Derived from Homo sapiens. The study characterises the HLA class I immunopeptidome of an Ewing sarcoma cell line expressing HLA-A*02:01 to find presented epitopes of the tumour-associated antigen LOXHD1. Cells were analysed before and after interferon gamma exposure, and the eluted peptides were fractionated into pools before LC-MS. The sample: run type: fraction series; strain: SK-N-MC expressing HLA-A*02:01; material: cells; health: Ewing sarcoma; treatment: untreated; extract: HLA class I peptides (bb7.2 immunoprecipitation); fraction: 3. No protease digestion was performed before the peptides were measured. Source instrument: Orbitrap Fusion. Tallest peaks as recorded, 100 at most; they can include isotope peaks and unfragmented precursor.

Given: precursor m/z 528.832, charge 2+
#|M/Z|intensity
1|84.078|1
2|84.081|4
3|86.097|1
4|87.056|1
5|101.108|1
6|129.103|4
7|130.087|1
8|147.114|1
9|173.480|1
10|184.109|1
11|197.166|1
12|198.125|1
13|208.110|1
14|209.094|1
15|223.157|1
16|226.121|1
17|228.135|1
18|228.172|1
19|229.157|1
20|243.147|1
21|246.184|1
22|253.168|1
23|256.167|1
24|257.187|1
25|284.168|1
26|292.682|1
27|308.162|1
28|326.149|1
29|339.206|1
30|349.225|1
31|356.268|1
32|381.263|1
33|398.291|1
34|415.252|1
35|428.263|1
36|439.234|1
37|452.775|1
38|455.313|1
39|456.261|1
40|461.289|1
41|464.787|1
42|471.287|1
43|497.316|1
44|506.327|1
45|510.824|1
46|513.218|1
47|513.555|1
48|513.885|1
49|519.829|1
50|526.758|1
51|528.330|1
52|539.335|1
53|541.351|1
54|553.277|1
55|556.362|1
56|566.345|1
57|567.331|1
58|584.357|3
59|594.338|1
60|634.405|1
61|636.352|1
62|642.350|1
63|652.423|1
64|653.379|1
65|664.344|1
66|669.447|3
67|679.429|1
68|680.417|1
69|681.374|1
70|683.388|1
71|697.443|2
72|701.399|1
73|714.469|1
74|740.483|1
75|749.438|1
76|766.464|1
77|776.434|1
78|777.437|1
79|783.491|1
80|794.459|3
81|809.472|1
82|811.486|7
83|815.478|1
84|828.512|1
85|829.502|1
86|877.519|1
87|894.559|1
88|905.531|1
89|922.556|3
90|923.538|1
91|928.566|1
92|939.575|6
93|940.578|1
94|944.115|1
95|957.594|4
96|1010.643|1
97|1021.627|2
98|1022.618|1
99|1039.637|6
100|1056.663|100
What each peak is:
84.08: immonium K-NH3
86.10: immonium L/I
87.06: immonium N
101.11: a1
228.17: y2-H2O
229.16: y2-NH3
246.18: y2
284.17: b5-NH3^2
292.68: b5^2
349.23: b6^2
381.26: b3-NH3
398.29: b3
455.31: b4
456.26: y8-NH3^2
461.29: b8-H2O^2
464.79: y8^2
519.83: parent-H2O^2
566.35: b5-H2O
567.33: b5-NH3
584.36: b5
642.35: y6-NH3
679.43: b6-H2O
680.42: b6-NH3
697.44: b6
794.46: b7-NH3
811.49: b7
815.48: y7
922.56: b8-NH3
928.57: y8
939.58: b8
940.58: b8+i
Top hit: KLRGEINKV
Probability: 0.99
Next best: none
PTMs: none | Molecular formula: C46H85N15O13 | Monoisotopic mass: 1055.6451 Da | Intensity explained: 21% | Backbone bonds with an ion: 8 of 8 | Protein match: RuvB-like 1 (RUVBL1, Q9Y265) | Species: Homo sapiens